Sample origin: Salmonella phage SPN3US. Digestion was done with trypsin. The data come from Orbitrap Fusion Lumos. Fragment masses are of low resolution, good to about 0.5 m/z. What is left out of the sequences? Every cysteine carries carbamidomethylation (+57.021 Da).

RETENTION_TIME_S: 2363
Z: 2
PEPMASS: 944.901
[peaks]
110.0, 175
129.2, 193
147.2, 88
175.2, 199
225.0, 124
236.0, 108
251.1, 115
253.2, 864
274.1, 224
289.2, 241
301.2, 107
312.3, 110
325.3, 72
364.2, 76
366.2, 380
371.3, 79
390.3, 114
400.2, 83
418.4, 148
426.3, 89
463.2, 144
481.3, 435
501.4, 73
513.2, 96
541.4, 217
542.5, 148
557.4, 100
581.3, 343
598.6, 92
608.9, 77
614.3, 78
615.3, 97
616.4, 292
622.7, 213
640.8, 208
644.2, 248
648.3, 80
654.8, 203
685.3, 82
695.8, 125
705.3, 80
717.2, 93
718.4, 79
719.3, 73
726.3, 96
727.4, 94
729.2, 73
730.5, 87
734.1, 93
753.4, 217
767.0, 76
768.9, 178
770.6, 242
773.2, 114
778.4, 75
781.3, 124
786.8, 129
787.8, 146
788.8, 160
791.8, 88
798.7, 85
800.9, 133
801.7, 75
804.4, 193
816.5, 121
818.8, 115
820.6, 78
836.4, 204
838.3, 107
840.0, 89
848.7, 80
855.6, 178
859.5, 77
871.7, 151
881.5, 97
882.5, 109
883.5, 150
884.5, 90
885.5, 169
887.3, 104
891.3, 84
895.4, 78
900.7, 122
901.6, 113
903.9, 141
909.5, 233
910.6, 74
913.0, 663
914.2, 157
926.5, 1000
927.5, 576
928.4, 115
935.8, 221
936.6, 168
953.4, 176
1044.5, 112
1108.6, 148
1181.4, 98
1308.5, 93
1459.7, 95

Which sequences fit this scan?
DHLDYHGDM(ox)AHYEAAK 99%

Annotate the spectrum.
147.2 [y1], 289.2 [y3], 418.4 [y4], 581.3 [y5], 718.4 [y6], 1108.6 [y10], 253.2 [b2], 366.2 [b3], 481.3 [b4], 644.2 [b5], 781.3 [b6], 838.3 [b7], 953.4 [b8], 1308.5 [b11], 129.2 [y1-H2O], 400.2 [y4-H2O], 614.3 [y11-H2O²⁺], 463.2 [b4-H2O], 616.4 [a5], 753.4 [a6], 935.8 [parent-H2O²⁺], 110.0 [H immonium]

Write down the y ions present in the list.
y1, y3, y4, y5, y6 and y10.

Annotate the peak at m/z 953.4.
Ion b8 is the peak at m/z 953.4: the first 8 residues (DHLDYHGD), charge 1+.

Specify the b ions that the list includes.
b2, b3, b4, b5, b6, b7, b8 and b11.